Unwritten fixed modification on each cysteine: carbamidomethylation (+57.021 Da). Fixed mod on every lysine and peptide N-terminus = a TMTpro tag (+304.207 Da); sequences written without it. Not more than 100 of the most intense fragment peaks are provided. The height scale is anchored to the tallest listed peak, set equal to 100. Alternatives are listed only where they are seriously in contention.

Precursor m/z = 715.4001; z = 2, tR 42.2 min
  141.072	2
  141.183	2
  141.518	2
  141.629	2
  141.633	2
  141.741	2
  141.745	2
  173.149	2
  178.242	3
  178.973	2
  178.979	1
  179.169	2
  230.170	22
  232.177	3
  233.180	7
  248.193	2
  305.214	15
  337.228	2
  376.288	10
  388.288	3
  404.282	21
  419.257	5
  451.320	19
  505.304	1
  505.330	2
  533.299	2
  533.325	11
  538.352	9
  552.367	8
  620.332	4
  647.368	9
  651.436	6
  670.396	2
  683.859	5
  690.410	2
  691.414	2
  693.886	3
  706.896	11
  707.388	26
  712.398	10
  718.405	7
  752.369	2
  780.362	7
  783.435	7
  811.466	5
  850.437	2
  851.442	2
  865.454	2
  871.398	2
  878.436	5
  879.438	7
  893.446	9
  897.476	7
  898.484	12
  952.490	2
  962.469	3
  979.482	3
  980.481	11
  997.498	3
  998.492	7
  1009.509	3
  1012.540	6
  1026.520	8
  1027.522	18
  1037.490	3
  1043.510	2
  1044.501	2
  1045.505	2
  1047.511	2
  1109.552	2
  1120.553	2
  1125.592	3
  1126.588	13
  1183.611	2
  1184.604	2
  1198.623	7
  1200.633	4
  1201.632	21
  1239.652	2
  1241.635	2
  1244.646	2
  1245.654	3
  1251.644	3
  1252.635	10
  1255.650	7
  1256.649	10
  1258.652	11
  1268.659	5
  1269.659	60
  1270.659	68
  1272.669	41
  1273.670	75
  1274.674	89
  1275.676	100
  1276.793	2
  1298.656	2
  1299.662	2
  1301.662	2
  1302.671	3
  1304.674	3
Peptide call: VENACTK (0.99)
Mods: only the fixed ones
Theoretical neutral mass: 1428.7892 Da
Precursor mass error: -2.5 ppm
Matched intensity: 15%
Bonds covered: 6 of 6
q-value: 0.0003
Source protein: Vinculin (VCL, P18206)
Location: 81-87
Protein's organism: Homo sapiens
Observed mass: 1428.786 Da
Order taken from the database: none
Fragment matches: y1+ at 451.320; y2+ at 552.367; y3+ at 712.398; y4+ at 783.435; y5+ at 897.476; y6+ at 1026.520; b1+ at 404.282; b2+ at 533.325; b3+ at 647.368; b4+ at 718.405; b5+ at 878.436; b6+ at 979.482; a1+ at 376.288; a2+ at 505.330; a4+ at 690.410; a5+ at 850.437; cleaved tag at 305.214; a5+ isotope at 851.442

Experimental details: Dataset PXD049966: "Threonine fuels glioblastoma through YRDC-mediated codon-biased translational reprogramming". Derived from Homo sapiens. The sample: strain: GSC456; material: glioblastoma stem cells; health: glioblastoma; fraction: 04. Protease for the digest: trypsin. The fragmentation method was HCD, and the measurements were made on Orbitrap Fusion Lumos.